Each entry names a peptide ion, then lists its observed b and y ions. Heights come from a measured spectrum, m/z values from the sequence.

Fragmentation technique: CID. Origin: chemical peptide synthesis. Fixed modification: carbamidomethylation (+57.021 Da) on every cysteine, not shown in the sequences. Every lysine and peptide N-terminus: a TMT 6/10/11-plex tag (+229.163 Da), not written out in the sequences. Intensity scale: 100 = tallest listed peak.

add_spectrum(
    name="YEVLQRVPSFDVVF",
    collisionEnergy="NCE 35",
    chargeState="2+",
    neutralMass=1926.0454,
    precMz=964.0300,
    ions=[(393.2336, 2, "b1"), (522.2761, 6, "b2"), (559.3320, 2, "b7^2"), (621.3445, 4, "b3"), (651.3744, 2, "b9^2"), (724.9086, 4, "b10^2"), (734.4286, 6, "b4"), (782.4221, 100, "b11^2"), (810.4033, 3, "y7"), (831.9563, 47, "b12^2"), (862.4872, 3, "b5"), (881.4905, 49, "b13^2"), (1018.5883, 5, "b6"), (1065.5728, 2, "y9"), (1117.6567, 7, "b7"), (1193.6313, 1, "y10"), (1306.7155, 2, "y11"), (1405.7838, 2, "y12"), (1534.8264, 1, "y13")]
)

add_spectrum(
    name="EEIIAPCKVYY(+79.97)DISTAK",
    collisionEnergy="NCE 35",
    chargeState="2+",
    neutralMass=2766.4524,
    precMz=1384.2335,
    ions=[(447.3128, 6, "y2"), (488.2554, 39, "b2"), (548.3605, 8, "y3"), (601.3395, 47, "b3"), (635.3926, 15, "y4"), (700.4046, 2, "b8^2"), (714.4235, 68, "b4"), (748.4766, 45, "y5"), (749.9388, 15, "b9^2"), (785.4606, 100, "b5"), (831.4705, 3, "b10^2"), (863.5035, 9, "y6"), (882.5134, 3, "b6"), (943.4804, 17, "y11^2"), (952.9853, 3, "b11^2"), (992.0068, 19, "y12^2"), (1010.4988, 13, "b12^2"), (1027.5254, 30, "y13^2"), (1042.5441, 7, "b7"), (1067.0408, 8, "b13^2"), (1084.0674, 21, "y14^2"), (1106.5332, 11, "y7"), (1110.5569, 6, "b14^2"), (1140.6094, 19, "y15^2"), (1161.0807, 3, "b15^2"), (1196.5992, 19, "b16^2"), (1205.1307, 7, "y16^2"), (1269.5966, 37, "y8"), (1368.6649, 7, "y9"), (1399.8020, 8, "b8"), (1498.8704, 27, "b9"), (1661.9337, 12, "b10"), (1725.9229, 4, "y10"), (1885.9535, 28, "y11"), (1904.9634, 6, "b11"), (1983.0062, 65, "y12")]
)

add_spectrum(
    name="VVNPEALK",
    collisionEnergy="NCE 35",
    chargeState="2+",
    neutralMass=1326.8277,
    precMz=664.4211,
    ions=[(329.2386, 50, "b1"), (376.2757, 29, "y1"), (393.7498, 3, "y5^2"), (428.3070, 40, "b2"), (489.3598, 18, "y2"), (542.3500, 76, "b3"), (560.3969, 37, "y3"), (639.4027, 3, "b4"), (689.4395, 6, "y4"), (768.4453, 27, "b5"), (786.4922, 100, "y5"), (839.4824, 17, "b6"), (900.5352, 49, "y6"), (952.5665, 17, "b7"), (999.6036, 56, "y7")]
)

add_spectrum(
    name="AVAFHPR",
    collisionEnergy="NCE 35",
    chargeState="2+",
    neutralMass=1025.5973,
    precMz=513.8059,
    ions=[(175.1190, 13, "y1"), (272.1717, 32, "y2"), (301.2073, 31, "b1"), (363.7059, 1, "y6^2"), (378.2237, 48, "b5^2"), (400.2757, 42, "b2"), (409.2306, 12, "y3"), (426.7501, 20, "b6^2"), (471.3128, 34, "b3"), (556.2991, 15, "y4"), (618.3813, 78, "b4"), (627.3362, 37, "y5"), (726.4045, 44, "y6"), (755.4402, 100, "b5"), (852.4929, 9, "b6")]
)

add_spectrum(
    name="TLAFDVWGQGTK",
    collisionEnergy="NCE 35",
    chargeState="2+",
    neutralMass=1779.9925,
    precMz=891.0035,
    ions=[(331.2179, 10, "b1"), (376.2757, 12, "y1"), (444.3019, 17, "b2"), (477.3234, 5, "y2"), (515.3391, 24, "b3"), (534.3448, 19, "y3"), (662.4034, 20, "y4"), (719.4249, 42, "y5"), (777.4344, 100, "b5"), (876.5028, 23, "b6"), (905.5042, 38, "y6"), (1004.5726, 63, "y7"), (1062.5822, 18, "b7"), (1119.6036, 28, "b8"), (1247.6622, 10, "b9"), (1266.6680, 20, "y9"), (1304.6836, 3, "b10"), (1337.7051, 15, "y10"), (1405.7313, 5, "b11"), (1450.7892, 9, "y11")]
)